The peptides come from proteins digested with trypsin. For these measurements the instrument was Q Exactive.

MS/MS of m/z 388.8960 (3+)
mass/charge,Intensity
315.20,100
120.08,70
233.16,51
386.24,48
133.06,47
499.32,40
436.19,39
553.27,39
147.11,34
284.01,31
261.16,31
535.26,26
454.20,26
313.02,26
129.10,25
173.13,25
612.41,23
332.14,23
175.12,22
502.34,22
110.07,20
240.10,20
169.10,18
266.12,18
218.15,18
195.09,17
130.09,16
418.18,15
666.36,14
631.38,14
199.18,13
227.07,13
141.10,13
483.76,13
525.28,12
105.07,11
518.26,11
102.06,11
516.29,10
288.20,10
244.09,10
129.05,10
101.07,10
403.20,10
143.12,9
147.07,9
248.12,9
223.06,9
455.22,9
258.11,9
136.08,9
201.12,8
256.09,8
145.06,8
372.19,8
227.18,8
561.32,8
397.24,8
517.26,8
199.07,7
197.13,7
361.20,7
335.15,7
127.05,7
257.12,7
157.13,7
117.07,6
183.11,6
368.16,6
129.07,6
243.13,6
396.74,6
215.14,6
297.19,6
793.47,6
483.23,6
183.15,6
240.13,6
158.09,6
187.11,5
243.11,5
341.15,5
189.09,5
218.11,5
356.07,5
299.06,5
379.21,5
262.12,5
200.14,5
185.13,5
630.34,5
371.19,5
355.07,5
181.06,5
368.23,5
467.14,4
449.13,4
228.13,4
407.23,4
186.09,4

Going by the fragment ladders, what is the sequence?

Since the precursor at m/z 388.8960 has charge 3+, its neutral mass is 1163.666 Da.

y ions: C-terminus first, starting mass water plus a proton (19.018):
y1 147.11: +128.09 = K
y2 218.15: +71.04 = A
y3 315.20: +97.05 = P
y4 386.24: +71.04 = A
y5 499.32: +113.08 = L/I
y6 612.41: +113.09 = L/I
Beyond the last y ion, up to the whole peptide (MH+): 552.26 = an open gap

b ions in order from the N-terminus, measured from a proton (1.007):
b2 195.09: +194.08 = a gap consistent with G + H
b3 266.12: +71.03 = A
b5 454.20: +188.08 = a gap consistent with G + M, or S + T
b6 553.27: +99.07 = V
b7 666.36: +113.09 = L/I

These steps get as far as <gap 194.08>A<gap 188.08>VLLAPAK, leaving the gaps open. L stands for leucine or isoleucine, which have the same mass.

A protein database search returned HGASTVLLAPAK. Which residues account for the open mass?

HG accounts for the 194.08 gap (calc. 194.080).
ST accounts for the 188.08 gap (calc. 188.080).
Its calculated mass is 1163.666 Da, and the precursor gives 1163.666.

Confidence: almost certain, 99%
Fragment assignments: H immonium at 110.07, y1-H2O at 129.10, y1-NH3 at 130.09, y1 at 147.11, b2 at 195.09, y2-H2O at 200.14, y2-NH3 at 201.12, y2 at 218.15, int. APA at 240.13, b3-H2O at 248.12, b3 at 266.12, y3-H2O at 297.19, y3 at 315.20, b4-H2O at 335.15, y4-H2O at 368.23, y4 at 386.24, b5-H2O at 436.19, b5 at 454.20, y5 at 499.32, a6 at 525.28, b6-H2O at 535.26, b6 at 553.27, y6 at 612.41, b7 at 666.36